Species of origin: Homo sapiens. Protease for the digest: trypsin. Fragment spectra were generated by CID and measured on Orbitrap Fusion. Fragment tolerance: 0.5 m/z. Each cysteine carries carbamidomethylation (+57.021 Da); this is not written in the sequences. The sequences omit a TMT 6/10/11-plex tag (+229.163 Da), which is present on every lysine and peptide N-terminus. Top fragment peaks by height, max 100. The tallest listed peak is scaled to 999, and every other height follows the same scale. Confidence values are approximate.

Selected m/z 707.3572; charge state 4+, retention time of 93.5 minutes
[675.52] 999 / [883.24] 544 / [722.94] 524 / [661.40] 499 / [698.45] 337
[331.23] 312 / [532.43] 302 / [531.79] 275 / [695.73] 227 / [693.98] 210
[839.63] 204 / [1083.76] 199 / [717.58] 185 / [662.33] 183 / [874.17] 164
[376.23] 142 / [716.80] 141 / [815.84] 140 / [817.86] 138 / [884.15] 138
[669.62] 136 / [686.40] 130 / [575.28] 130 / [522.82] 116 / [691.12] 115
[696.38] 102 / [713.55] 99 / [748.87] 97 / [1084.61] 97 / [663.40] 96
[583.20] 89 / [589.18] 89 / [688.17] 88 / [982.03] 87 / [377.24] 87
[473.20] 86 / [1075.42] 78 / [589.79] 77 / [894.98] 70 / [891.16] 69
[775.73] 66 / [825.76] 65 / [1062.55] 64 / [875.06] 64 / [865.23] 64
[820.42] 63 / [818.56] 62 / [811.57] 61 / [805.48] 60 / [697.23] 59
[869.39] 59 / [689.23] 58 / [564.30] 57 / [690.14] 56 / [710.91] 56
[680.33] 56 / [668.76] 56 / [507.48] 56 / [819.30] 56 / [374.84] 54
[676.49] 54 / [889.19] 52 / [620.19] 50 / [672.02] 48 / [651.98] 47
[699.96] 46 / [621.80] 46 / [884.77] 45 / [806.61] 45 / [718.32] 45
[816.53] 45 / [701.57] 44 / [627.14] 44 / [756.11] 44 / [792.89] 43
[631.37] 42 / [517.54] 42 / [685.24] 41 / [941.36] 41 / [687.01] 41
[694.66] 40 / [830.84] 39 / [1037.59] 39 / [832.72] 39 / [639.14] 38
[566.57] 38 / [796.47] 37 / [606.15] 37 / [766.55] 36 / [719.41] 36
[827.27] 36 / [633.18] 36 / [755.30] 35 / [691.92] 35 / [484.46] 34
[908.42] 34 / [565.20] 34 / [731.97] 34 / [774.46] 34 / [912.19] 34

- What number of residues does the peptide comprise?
  The peptide has 23 residues.

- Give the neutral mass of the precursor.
  Subtract 1.00728 from the m/z and multiply the result by 4: 2825.400 Da.

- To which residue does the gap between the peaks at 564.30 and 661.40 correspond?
  The gap amounts to 97.10; the matching residue is proline (P) at residue mass 97.05.

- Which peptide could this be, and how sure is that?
  DGLHFLPHASSSAQSPCGSPGMK (99%)

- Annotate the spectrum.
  {"b15++": 883.24, "b19+++": 722.94, "y4+": 661.40, "y4++": 331.23, "y8++": 531.79, "b18+++": 693.98, "b14++": 839.63, "b19++": 1083.76, "y4+ isotope": 662.33, "b15-H2O++": 874.17, "y1+": 376.23, "b22+++": 817.86, "y9++": 575.28, "b11++": 696.38, "b15+++": 589.18, "y8+": 1062.55, "y3+": 564.30}

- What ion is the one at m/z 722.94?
  The ion b19+++ accounts for m/z 722.94: the first 19 residues (DGLHFLPHASSSAQSPCGS), charge 3+.

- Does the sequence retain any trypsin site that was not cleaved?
  Count: 0.

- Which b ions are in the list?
  b11, b14, b15, b18, b19 and b22.